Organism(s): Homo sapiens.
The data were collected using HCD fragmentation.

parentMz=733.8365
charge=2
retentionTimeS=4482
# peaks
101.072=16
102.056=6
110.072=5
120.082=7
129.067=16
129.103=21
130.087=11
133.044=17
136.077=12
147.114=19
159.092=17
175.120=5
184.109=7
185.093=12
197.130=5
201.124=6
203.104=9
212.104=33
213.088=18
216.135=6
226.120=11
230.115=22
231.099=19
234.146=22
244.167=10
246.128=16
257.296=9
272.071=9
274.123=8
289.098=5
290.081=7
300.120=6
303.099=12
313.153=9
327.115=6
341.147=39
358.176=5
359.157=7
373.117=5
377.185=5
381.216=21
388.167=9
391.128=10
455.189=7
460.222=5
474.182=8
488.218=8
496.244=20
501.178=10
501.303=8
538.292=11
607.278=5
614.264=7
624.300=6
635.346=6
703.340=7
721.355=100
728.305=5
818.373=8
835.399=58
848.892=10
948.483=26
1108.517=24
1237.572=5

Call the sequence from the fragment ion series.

The precursor sits at m/z 733.8365 with charge 2+, so the neutral mass is 1465.658 Da.

Starting from water plus a proton (19.018), the y series reads from the C-terminus:
y1 147.114: +128.096 = K
y2 234.146: +87.032 = S
y3 381.216: +147.070 = F
y4 496.244: +115.028 = D
y5 624.300: +128.056 = Q
y6 721.355: +97.055 = P
y7 835.399: +114.044 = N
y8 948.483: +113.084 = L/I
y9 1108.517: +160.034 = C(+57.02)
Interval from the last y ion to the full peptide (MH+): 358.15 = an unresolved gap

The b series is read from the N-terminus and starts from a proton (1.007):
b(n) 129.067: +128.060 = a gap that could be Q, or A + G
b(n) 230.115: +101.048 = T
b(n) 359.157: +129.042 = E

These steps get as far as <128.060>TEC[Carbamidomethyl]LNPQDFSK, leaving the gaps open. Each L may be isoleucine.

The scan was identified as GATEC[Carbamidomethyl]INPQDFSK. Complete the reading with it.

128.060: GA, 128.059 by calculation
Total: 1465.651 Da calculated, 1465.658 Da from the precursor.

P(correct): 99%
Fragment ions:
147.114 → y1
234.146 → y2
381.216 → y3
496.244 → y4
624.300 → y5
721.355 → y6
835.399 → y7
948.483 → y8
1108.517 → y9
129.067 → b2
230.115 → b3
359.157 → b4
129.103 → y1-H2O
130.087 → y1-NH3
216.135 → y2-H2O
607.278 → y5-NH3
703.340 → y6-H2O
818.373 → y7-NH3
212.104 → b3-H2O
341.147 → b4-H2O
501.178 → b5-H2O
614.264 → b6-H2O
728.305 → b7-H2O
101.072 → a2
203.104 → internal TE-CO
213.088 → internal TE-H2O
226.120 → internal PQ
231.099 → internal TE
246.128 → internal C[Carbamidomethyl]I-CO
272.071 → internal EC[Carbamidomethyl]-H2O
274.123 → internal C[Carbamidomethyl]I
290.081 → internal EC[Carbamidomethyl]
373.117 → internal TEC[Carbamidomethyl]-H2O
388.167 → internal C[Carbamidomethyl]IN
391.128 → internal TEC[Carbamidomethyl]
455.189 → internal NPQD
488.218 → internal PQDF
102.056 → imm. E
120.082 → imm. F
133.044 → imm. C(cam)